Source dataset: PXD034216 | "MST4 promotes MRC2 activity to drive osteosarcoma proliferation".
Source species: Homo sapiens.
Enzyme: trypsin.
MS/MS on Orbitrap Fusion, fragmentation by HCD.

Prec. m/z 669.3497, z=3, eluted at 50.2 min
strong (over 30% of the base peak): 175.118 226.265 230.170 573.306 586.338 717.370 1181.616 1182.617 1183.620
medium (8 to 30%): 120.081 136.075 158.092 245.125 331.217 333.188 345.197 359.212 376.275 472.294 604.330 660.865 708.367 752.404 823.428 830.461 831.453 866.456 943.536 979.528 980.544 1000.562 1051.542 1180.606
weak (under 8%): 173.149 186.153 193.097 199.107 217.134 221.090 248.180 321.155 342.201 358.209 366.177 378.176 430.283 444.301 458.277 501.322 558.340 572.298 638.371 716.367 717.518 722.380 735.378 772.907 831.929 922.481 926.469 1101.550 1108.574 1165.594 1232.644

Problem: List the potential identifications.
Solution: (+229.16)-DLDPEREVTFLEASR (99%)

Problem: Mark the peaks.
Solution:
120.081  imm. F
158.092  y1-NH3
175.118  y1
230.170  cleaved tag
245.125  y2-NH3
333.188  y3
345.197  b1
430.283  a2
458.277  b2
573.306  b3
604.330  y10^2
708.367  y12-H2O^2
716.367  b10^2
717.370  y12^2
722.380  y6
772.907  b11^2
823.428  y7
922.481  y8
1051.542  y9
1165.594  b8-H2O
1183.620  b8

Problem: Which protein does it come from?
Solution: Ras-related protein Rab-4B (RAB4B, P61018), residues 124 to 138.

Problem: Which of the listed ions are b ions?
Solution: b1, b2, b3, b8, b10 and b11.

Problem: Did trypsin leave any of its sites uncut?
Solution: 1 in total, after R6.